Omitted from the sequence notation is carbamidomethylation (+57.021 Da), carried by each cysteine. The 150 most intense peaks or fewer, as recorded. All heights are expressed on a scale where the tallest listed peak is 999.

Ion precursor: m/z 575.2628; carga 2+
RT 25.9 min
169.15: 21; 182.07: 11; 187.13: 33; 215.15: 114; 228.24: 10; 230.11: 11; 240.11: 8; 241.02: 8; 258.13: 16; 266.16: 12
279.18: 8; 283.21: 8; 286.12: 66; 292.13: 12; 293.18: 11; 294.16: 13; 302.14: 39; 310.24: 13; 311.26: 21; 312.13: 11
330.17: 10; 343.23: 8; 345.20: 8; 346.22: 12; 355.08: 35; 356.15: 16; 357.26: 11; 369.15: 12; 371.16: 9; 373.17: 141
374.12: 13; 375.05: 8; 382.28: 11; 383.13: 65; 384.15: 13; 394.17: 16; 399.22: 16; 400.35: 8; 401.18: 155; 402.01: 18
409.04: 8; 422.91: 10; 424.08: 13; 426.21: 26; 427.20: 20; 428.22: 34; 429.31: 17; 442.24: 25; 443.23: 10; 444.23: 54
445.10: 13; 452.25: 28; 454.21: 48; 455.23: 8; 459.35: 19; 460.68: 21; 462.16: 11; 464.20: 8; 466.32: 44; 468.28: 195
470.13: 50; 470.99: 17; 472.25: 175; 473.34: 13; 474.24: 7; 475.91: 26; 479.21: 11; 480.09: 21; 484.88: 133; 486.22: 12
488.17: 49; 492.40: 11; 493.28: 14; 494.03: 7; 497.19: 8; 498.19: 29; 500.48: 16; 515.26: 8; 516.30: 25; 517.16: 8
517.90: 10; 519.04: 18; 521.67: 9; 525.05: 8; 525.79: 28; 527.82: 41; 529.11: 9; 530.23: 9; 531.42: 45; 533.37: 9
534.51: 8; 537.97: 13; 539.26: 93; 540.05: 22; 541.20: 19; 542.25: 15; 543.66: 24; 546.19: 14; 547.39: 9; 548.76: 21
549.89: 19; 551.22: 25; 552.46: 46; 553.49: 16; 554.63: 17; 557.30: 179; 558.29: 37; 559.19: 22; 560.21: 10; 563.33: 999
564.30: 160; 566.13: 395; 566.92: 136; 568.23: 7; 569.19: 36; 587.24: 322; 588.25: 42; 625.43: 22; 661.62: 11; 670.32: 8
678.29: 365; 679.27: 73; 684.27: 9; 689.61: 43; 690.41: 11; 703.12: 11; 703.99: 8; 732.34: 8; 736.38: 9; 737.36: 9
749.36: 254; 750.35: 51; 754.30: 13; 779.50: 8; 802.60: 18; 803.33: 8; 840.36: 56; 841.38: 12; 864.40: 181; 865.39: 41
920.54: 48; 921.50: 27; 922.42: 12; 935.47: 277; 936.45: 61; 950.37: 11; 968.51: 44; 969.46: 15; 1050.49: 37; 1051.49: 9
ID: VDADADPRQY
Assignment confidence: 99%
Also possible: none found
Formula: C48H72N14O19; Backbone bonds with an ion: 9 of 9; Source protein: Monocyte differentiation antigen CD14 (CD14, P08571); Position in protein: 73-82; Neutral mass: 1148.511 Da; Residues whose order the peaks leave open: none
Ion assignments: {"466.32": "y3+ +RQY", "563.33": "y4+ +P", "678.29": "y5+ +D", "749.36": "y6+ +A", "864.40": "y7+ +D", "935.47": "y8+ +A", "468.28": "y8++", "1050.49": "y9+ +D", "525.79": "y9++", "215.15": "b2+ +VD", "286.12": "b3+ +A", "401.18": "b4+ +D", "472.25": "b5+ +A", "587.24": "b6+ +D", "840.36": "b8+ +PR", "968.51": "b9+ +Q", "484.88": "b9++", "383.13": "b4-H2O+", "454.21": "b5-H2O+", "569.19": "b6-H2O+", "187.13": "a2+", "373.17": "a4+", "444.23": "a5+", "566.13": "precursor-H2O++", "384.15": "b4-H2O+ 13C", "402.01": "b4+ 13C", "455.23": "b5-H2O+ 13C", "473.34": "b5+ 13C", "564.30": "y4+ 13C", "588.25": "b6+ 13C", "679.27": "y5+ 13C", "750.35": "y6+ 13C", "841.38": "b8+ 13C", "865.39": "y7+ 13C", "936.45": "y8+ 13C", "969.46": "b9+ 13C", "1051.49": "y9+ 13C"}

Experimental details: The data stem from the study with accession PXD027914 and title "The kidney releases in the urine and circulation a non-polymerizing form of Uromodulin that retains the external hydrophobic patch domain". The sample was sourced from Homo sapiens. Sample details: method: Orbitrap Fusion Lumos, chymotrypsin digest, CID. Peptides were generated by digestion with chymotrypsin. Fragmentation by CID. Fragment tolerance: 0.5 m/z.